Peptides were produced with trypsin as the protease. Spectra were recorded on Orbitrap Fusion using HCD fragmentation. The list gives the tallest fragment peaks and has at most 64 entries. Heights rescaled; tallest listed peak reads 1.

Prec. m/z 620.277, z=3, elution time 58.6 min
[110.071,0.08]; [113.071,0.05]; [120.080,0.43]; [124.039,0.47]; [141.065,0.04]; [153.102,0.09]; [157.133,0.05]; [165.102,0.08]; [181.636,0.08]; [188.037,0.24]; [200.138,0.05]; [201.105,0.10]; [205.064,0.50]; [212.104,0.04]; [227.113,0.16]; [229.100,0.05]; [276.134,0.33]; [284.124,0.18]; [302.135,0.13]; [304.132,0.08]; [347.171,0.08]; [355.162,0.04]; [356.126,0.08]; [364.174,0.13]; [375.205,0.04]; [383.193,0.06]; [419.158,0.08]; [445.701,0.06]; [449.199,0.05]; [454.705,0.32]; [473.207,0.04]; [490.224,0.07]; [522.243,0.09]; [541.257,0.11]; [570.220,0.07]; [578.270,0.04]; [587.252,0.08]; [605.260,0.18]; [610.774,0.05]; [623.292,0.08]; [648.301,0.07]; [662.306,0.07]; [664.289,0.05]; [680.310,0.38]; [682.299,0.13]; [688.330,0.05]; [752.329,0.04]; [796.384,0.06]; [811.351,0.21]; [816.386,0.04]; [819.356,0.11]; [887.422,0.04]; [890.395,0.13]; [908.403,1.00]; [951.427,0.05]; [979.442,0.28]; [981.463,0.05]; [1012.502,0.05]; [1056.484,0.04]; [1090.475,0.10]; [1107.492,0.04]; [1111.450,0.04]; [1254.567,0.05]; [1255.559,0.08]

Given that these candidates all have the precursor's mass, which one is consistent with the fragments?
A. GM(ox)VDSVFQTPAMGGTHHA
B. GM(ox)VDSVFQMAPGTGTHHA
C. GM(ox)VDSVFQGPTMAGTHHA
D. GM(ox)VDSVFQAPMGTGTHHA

D. Matched b and y ions: 12 for A, 14 for B, 12 for C and 18 for D.

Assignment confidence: high
Fragment assignments: 110.071 -> imm. H, 120.080 -> imm. F, 141.065 -> b2-CH4SO, 201.105 -> int. PM-CO, 205.064 -> b2, 227.113 -> y2, 229.100 -> int. PM, 276.134 -> a3, 284.124 -> int. VDS-H2O, 302.135 -> int. VDS, 304.132 -> b3, 347.171 -> int. FQA, 355.162 -> b4-CH4SO, 364.174 -> y3, 375.205 -> int. VFQ, 419.158 -> b4, 445.701 -> y9-H2O++, 454.705 -> y9++, 490.224 -> y10++, 522.243 -> y5, 541.257 -> b6-CH4SO, 587.252 -> b6-H2O, 605.260 -> b6, 623.292 -> y6, 662.306 -> y7-H2O, 680.310 -> y7, 688.330 -> b7-CH4SO, 752.329 -> b7, 811.351 -> y8, 816.386 -> b8-CH4SO, 887.422 -> b9-CH4SO, 890.395 -> y9-H2O, 908.403 -> y9, 951.427 -> b9, 979.442 -> y10, 1090.475 -> y11-NH3, 1107.492 -> y11, 1254.567 -> y12